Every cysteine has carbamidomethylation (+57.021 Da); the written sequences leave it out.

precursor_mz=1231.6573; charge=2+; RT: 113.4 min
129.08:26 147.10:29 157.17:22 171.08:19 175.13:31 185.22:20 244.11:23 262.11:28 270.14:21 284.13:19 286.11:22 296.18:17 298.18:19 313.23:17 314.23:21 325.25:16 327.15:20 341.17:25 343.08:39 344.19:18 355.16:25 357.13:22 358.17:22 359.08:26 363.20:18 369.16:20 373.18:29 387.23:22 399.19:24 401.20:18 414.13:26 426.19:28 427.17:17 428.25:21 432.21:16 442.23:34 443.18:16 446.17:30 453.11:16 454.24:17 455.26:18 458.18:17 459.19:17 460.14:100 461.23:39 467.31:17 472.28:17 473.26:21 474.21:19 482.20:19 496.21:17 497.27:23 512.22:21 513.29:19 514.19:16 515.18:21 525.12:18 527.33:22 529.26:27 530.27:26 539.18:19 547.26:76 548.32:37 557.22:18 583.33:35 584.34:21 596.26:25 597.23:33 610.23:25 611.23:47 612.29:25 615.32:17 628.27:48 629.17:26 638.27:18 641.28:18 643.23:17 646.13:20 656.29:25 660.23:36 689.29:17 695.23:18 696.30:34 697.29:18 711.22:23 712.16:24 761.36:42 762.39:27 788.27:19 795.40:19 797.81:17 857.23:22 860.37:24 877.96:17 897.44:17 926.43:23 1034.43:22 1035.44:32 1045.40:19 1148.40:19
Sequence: LGVENDIALLNYLSSVTLSPTDK
Reliability: near certain
Lower-ranked matches: -
Mods: none
Chemical formula: C109H180N26O38
Theoretical neutral mass: 2461.2952 Da
Matched intensity: 36%
Cleavages seen: 14 of 22
Neutral mass: 2461.300 Da
Residues whose order the peaks leave open: L1-G2, I7-L13
Peak labels: 129.08 is y1-H2O; 147.10 is y1; 171.08 is b2; 244.11 is y2-H2O; 262.11 is y2; 270.14 is b3; 363.20 is y3; 399.19 is b4; 442.23 is y4-H2O; 460.14 is y4; 461.23 is y4 M+1; 496.21 is b5-NH3; 513.29 is b5; 529.26 is y5-H2O; 547.26 is y5; 548.32 is y5 M+1; 610.23 is b6-H2O; 611.23 is b6-NH3; 612.29 is b6-NH3 M+1; 628.27 is b6; 629.17 is b6 M+1; 660.23 is y6; 761.36 is y7; 795.40 is b8-NH3; 860.37 is y8; 897.44 is a9; 1034.43 is y10

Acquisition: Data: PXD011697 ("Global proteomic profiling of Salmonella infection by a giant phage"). The biological source of the sample is Salmonella phage SPN3US. The proteins had been digested by trypsin. MS used: Orbitrap Fusion Lumos. Fragment masses are of low resolution, good to about 0.5 m/z.